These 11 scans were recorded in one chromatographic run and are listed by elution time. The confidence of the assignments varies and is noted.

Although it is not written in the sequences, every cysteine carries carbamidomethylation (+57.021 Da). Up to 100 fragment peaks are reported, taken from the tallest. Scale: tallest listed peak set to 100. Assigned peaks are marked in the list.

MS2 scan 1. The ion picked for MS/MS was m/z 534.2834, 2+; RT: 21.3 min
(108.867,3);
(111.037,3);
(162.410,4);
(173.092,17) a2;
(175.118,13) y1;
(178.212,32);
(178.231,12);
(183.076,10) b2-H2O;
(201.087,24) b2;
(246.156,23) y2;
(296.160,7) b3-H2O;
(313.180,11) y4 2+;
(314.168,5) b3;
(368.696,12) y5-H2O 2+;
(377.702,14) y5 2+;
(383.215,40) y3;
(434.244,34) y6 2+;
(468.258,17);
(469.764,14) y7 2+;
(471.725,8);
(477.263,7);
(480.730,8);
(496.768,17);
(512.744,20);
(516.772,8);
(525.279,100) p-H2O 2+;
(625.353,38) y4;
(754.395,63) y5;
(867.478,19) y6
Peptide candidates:
* EAIEK(gg)HAR 0.99

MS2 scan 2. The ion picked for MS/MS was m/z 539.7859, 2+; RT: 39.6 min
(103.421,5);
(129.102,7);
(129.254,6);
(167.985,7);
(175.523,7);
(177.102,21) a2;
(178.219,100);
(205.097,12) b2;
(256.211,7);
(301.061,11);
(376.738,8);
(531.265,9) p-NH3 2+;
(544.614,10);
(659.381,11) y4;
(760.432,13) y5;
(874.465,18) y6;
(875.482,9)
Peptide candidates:
* GFNTEK(gg)IR 0.90

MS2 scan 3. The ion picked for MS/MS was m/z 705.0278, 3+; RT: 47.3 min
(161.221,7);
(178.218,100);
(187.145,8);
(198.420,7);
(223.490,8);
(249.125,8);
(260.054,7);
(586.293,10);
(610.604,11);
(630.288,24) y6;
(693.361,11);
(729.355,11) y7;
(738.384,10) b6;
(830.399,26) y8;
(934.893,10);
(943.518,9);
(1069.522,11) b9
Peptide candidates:
* GTK(gg)HLSPYATLTVGDSSHK 0.90

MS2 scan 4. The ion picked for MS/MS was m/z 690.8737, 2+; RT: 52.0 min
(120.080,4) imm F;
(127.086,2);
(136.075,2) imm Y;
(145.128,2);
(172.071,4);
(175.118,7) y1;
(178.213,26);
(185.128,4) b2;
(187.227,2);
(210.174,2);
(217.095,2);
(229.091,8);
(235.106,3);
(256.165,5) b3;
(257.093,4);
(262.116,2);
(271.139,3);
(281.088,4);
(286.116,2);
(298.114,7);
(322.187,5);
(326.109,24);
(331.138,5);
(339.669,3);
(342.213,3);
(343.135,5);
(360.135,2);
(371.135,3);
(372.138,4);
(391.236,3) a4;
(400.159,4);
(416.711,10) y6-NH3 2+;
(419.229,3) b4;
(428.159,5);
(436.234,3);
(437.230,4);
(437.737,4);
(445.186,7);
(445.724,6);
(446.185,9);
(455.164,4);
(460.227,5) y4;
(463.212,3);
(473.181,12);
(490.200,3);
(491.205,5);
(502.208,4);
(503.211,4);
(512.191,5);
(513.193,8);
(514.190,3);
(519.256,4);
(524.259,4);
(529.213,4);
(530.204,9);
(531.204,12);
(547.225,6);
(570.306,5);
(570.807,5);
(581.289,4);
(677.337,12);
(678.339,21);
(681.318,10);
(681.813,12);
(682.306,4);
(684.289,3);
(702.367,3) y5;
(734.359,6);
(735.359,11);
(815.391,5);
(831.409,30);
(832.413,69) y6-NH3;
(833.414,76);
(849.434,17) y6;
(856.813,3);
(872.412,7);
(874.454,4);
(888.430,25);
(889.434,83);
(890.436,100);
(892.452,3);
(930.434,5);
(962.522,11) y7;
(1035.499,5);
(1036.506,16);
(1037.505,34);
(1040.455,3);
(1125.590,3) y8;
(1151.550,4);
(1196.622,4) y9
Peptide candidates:
* IAAYLFK(gg)GNNR 0.99
Likely also present: GGGGNFGPGPGSNFR (2+), giving b3 172.07, b4 229.09, y2 322.19, b5 343.14, y3 436.23, b7 547.23, y6 677.34, y7 734.36, y8 831.41, y9 888.43, y10 1035.50

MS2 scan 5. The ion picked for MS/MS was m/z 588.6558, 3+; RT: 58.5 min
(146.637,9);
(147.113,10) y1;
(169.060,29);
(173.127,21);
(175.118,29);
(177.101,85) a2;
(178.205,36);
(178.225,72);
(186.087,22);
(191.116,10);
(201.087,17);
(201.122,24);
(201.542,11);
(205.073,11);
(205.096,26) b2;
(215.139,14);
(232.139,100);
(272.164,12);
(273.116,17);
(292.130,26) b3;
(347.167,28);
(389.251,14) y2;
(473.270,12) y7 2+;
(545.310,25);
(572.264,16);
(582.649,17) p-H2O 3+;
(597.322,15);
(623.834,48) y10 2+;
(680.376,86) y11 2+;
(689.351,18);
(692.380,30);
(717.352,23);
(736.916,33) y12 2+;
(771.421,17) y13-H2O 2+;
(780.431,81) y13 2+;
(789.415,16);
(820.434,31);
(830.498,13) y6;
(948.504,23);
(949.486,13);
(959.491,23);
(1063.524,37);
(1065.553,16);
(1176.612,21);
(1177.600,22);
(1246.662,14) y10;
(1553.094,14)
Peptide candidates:
* GFSLLATEDKEALK(gg)K 0.70
* GFSLLATEDKEALKK(gg) 0.25

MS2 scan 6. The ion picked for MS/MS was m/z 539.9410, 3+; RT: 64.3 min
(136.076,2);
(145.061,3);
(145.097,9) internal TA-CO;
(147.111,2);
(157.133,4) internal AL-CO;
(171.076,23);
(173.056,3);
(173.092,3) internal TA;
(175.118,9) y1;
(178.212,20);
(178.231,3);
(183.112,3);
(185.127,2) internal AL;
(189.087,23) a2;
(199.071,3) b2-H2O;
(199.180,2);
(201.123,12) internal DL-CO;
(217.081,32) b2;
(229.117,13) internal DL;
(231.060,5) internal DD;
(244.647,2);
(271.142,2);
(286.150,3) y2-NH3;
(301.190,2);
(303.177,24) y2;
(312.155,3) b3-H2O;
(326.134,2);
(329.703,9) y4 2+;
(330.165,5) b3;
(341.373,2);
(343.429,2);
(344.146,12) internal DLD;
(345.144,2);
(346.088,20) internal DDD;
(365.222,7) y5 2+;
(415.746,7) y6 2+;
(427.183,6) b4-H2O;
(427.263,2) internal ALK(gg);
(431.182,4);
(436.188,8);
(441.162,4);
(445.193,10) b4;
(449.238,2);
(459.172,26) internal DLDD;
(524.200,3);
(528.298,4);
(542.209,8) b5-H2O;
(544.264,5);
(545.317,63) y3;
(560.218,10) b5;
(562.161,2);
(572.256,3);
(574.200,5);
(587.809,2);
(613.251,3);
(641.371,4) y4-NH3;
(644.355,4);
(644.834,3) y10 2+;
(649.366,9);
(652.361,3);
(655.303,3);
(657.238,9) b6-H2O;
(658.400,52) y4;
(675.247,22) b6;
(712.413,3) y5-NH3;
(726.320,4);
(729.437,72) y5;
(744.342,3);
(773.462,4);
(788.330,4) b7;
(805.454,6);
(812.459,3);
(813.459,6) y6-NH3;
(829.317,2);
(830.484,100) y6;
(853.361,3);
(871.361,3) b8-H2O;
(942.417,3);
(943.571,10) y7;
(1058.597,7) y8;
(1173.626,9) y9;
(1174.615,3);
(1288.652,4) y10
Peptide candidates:
* TDLDDDITALK(gg)QR 0.99

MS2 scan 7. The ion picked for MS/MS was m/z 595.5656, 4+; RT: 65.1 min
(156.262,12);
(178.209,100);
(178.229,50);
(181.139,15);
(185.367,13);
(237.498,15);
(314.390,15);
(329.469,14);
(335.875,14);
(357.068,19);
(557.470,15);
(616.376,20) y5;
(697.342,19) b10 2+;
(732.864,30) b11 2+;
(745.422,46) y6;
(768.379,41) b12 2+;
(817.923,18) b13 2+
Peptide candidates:
* HRTQK(gg)EIEQEAAVELSQLR 0.90

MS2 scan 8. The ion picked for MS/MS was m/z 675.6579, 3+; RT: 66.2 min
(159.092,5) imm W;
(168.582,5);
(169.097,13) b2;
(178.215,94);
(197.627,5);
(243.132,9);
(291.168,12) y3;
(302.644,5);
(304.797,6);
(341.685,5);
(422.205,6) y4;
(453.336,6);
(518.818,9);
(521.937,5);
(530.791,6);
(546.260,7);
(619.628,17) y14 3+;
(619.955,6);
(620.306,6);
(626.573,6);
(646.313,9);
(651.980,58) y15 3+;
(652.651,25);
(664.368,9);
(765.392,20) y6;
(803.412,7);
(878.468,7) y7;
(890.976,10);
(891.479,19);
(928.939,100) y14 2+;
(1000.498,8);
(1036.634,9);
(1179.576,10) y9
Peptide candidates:
* APPCEYKDWLTK(gg)MSGK 0.90

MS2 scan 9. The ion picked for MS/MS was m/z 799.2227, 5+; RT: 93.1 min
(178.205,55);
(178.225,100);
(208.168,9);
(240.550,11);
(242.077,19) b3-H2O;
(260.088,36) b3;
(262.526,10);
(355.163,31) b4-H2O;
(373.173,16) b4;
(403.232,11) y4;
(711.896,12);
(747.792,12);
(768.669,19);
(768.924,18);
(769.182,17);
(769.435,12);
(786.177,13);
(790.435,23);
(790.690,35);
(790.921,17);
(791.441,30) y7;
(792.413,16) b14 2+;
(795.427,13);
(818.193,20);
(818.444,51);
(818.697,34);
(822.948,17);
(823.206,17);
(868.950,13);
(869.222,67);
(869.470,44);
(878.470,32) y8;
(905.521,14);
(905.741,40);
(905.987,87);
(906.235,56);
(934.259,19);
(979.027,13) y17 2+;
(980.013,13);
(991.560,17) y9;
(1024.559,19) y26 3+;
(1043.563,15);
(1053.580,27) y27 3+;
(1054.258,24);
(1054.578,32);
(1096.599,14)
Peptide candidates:
* DGSLFWQSPKRPPSPIK(gg)FDLNEPLHLSFLQNAAK 0.50
* DGSLFWQSPK(gg)RPPSPIKFDLNEPLHLSFLQNAAK 0.40

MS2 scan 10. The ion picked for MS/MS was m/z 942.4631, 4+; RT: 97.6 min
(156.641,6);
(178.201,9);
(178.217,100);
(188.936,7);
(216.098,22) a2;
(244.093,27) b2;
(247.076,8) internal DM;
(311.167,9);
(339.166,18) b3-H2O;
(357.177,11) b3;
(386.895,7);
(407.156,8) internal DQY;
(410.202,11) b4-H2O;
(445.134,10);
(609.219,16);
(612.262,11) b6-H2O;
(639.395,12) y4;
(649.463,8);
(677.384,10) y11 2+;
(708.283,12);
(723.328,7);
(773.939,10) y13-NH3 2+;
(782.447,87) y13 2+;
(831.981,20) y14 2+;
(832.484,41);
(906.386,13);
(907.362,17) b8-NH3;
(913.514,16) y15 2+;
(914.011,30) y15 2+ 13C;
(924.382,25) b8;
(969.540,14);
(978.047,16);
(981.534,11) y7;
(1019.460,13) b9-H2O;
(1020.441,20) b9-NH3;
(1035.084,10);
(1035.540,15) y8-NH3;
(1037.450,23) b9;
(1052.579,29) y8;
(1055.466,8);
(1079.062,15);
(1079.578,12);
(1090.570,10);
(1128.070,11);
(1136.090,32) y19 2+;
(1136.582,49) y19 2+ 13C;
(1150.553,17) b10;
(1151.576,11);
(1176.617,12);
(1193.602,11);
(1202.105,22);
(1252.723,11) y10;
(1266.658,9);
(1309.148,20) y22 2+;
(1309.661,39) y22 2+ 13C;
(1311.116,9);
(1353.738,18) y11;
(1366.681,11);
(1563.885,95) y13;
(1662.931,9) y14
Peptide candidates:
* ENLASDMYLISQMDSDQYVPITTVANLDHIK(gg)K 0.90

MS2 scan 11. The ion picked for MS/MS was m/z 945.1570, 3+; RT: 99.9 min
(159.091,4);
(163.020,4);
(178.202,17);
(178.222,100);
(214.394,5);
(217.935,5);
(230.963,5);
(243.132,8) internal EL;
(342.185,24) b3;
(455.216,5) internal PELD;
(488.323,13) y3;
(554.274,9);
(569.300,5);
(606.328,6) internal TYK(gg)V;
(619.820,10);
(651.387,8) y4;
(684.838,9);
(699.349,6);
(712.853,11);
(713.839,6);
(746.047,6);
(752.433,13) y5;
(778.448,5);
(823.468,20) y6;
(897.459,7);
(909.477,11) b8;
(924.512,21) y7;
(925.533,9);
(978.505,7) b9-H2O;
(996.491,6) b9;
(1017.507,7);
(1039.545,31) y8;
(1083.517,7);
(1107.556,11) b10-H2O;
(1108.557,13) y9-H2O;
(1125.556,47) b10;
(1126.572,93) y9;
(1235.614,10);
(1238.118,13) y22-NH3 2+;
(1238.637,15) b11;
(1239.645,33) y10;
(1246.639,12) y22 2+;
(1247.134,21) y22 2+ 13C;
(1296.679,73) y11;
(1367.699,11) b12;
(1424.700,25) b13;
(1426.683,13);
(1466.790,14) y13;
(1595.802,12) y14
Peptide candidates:
* MPIPELDLSELEGLGLSDTATYK(gg)VK 0.98

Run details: This one is from Homo sapiens. Conditions of this sample: strain: HEK293T; material: cells; genotype: mysterin wild type overexpression; extract: K-ε-GG ubiquitin remnant peptide enrichment. Protease: trypsin. Run on Orbitrap Fusion Lumos, fragmented with HCD.